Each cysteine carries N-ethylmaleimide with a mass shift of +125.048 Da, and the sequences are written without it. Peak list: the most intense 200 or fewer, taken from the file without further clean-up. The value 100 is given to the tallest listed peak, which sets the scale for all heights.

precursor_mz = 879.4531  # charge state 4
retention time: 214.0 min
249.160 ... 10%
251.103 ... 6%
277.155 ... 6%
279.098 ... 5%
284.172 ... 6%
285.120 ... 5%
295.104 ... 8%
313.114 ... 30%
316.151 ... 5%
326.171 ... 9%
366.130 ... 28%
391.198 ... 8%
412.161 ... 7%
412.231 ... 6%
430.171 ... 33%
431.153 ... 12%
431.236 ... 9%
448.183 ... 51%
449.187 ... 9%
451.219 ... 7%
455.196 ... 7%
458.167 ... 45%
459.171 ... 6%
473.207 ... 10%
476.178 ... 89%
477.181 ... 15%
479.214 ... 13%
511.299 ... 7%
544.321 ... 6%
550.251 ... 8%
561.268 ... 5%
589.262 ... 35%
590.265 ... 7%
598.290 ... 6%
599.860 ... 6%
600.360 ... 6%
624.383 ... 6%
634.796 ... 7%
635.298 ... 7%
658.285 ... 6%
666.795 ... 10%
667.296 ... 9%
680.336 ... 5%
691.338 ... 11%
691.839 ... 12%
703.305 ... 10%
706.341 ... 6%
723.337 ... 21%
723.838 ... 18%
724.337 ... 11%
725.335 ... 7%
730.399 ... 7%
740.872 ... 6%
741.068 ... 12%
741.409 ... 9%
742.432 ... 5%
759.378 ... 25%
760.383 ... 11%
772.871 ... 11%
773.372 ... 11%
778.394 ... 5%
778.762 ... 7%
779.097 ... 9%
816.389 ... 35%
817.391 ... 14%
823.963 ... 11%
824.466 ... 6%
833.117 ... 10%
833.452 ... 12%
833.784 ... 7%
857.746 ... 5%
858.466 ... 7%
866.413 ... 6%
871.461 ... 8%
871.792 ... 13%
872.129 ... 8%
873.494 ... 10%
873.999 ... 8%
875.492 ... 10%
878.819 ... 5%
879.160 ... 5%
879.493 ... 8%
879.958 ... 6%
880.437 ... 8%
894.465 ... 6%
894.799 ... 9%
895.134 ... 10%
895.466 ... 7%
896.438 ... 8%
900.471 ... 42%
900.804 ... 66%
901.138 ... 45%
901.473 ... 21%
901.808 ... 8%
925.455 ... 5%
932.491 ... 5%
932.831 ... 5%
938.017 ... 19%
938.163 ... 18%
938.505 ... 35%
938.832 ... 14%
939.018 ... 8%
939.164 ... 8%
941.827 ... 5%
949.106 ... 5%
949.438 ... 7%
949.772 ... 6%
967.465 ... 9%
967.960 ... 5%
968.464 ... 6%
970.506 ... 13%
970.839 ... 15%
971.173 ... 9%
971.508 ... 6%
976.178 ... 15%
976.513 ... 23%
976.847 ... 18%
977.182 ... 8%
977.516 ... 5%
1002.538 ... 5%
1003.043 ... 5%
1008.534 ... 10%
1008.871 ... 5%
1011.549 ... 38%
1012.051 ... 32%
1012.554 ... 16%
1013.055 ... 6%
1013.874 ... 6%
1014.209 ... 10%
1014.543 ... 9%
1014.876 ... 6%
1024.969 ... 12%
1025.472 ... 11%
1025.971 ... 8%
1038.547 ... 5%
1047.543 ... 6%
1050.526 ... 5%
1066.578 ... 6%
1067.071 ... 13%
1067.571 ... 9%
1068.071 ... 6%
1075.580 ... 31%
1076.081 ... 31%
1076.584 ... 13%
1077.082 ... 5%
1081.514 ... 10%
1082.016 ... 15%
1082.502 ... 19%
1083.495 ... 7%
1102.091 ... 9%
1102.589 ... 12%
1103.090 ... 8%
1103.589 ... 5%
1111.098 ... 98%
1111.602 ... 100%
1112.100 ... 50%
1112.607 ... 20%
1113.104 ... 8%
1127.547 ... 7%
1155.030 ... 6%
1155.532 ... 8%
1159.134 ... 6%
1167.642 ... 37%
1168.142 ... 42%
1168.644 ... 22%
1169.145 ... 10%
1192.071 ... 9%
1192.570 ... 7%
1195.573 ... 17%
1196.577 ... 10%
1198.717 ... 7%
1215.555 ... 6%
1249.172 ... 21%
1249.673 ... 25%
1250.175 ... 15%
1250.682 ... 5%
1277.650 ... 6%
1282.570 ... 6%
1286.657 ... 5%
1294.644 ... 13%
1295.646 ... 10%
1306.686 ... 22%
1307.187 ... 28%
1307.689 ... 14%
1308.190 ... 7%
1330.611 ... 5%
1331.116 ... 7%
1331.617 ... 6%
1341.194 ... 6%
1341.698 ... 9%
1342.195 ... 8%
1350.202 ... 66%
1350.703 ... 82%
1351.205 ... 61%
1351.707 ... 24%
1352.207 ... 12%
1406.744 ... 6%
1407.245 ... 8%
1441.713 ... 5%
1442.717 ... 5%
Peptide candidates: {"[Gln->pyro-Glu]-QNSYLNISDYIAQFEVYREPLINHLVQHK": "99%"}
Modified residues: cyclisation to pyroglutamate on the N-terminus | Mass error: +4.3 ppm | Intensity explained: 72% | Bonds covered: 21 of 28 | Protein: Tubulin-specific chaperone D (Tbcd, Q9VQ78) | Residues the ladder does not order: Q1-S3, R18-E19, P20-I22, N23-H24, H28-K29
Fragment annotation: 1111.602 -> y18^2 isotope, 1111.098 -> y18^2, 476.178 -> b4, 1350.703 -> y22^2 isotope, 1350.202 -> y22^2, 900.804 -> y22^3 isotope, 1351.205 -> y22^2 2nd isotope, 448.183 -> a4, 1112.100 -> y18^2 2nd isotope, 901.138 -> y22^3 2nd isotope, 458.167 -> b4-18, 900.471 -> y22^3, 1168.142 -> y19^2 isotope, 1011.549 -> y16^2, 1167.642 -> y19^2, 816.389 -> b7, 938.505 -> y23^3 isotope, 589.262 -> b5, 1012.051 -> y16^2 isotope, 1076.081 -> y17^2 isotope, 1075.580 -> y17^2, 313.114 -> b3, 366.130 -> int. SDY, 1307.187 -> y21^2 isotope, 1249.673 -> y20^2 isotope, 1351.707 -> y22^2 3rd isotope, 976.513 -> y24^3 isotope, 1168.644 -> y19^2 2nd isotope, 1306.686 -> y21^2, 901.473 -> y22^3 3rd isotope, 1249.172 -> y20^2, 1112.607 -> y18^2 3rd isotope, 938.017 -> y15^2, 976.847 -> y24^3 2nd isotope, 938.163 -> y23^3, 1012.554 -> y16^2 2nd isotope, 1250.175 -> y20^2 2nd isotope, 477.181 -> b4 isotope, 976.178 -> y24^3, 1307.689 -> y21^2 2nd isotope, 817.391 -> b7 isotope, 938.832 -> y23^3 2nd isotope, 1067.071 -> y17-17^2, 871.792 -> y21^3 isotope, 479.214 -> int. ISDY, 1076.584 -> y17^2 2nd isotope, 833.452 -> y20^3 isotope, 741.068 -> y18^3, 1102.589 -> y18-18^2 isotope, 823.963 -> y13^2, 703.305 -> b6, 1014.209 -> y25^3 isotope, 249.160 -> int. YL-28, 833.117 -> y20^3, 875.492 -> y7, 1169.145 -> y19^2 3rd isotope, 873.494 -> y14^2, 1067.571 -> y17-17^2 isotope, 1102.091 -> y18-18^2, 1341.698 -> y22-18^2 isotope, 741.409 -> y18^3 isotope, 1014.543 -> y25^3 2nd isotope, 779.097 -> y19^3 isotope, 449.187 -> a4 isotope, 1103.090 -> y18-18^2 2nd isotope, 871.461 -> y21^3, 391.198 -> int. YLN, 1342.195 -> y22-18^2 2nd isotope, 977.182 -> y24^3 3rd isotope, 295.104 -> b3-18, 872.129 -> y21^3 2nd isotope, 873.999 -> y14^2 isotope, 1407.245 -> y23^2 isotope, 939.164 -> y23^3 3rd isotope, 511.299 -> y4, 833.784 -> y20^3 2nd isotope, 590.265 -> b5 isotope, 778.762 -> y19^3, 1198.717 -> y10, 1308.190 -> y21^2 3rd isotope, 858.466 -> y7-17, 1013.874 -> y25^3, 284.172 -> y2, 599.860 -> y10^2, 1013.055 -> y16^2 3rd isotope, 1159.134 -> y19-17^2, 624.383 -> y5, 251.103 -> int. SY, 1406.744 -> y23^2, 1341.194 -> y22-18^2, 1068.071 -> y17-17^2 2nd isotope, 277.155 -> int. YL, 824.466 -> y13^2 isotope, 1066.578 -> y17-18^2, 459.171 -> b4-18 isotope, 600.360 -> y10^2 isotope, 412.231 -> y3, 1014.876 -> y25^3 3rd isotope, 285.120 -> a3, 1103.589 -> y18-18^2 3rd isotope, 742.432 -> y12^2, 279.098 -> int. DY, 1003.043 -> y16-18^2 isotope, 561.268 -> a5, 1002.538 -> y16-18^2, 1250.682 -> y20^2 3rd isotope, 1077.082 -> y17^2 3rd isotope, 316.151 -> int. ISD

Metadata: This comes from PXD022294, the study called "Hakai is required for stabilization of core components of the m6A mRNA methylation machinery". This sample is of Drosophila melanogaster origin. Recorded for this sample: strain: S2R+; material: cells; genotype: control knockdown (lacZ dsRNA). Protease used: trypsin. Which instrument and fragmentation? Q Exactive Plus and HCD.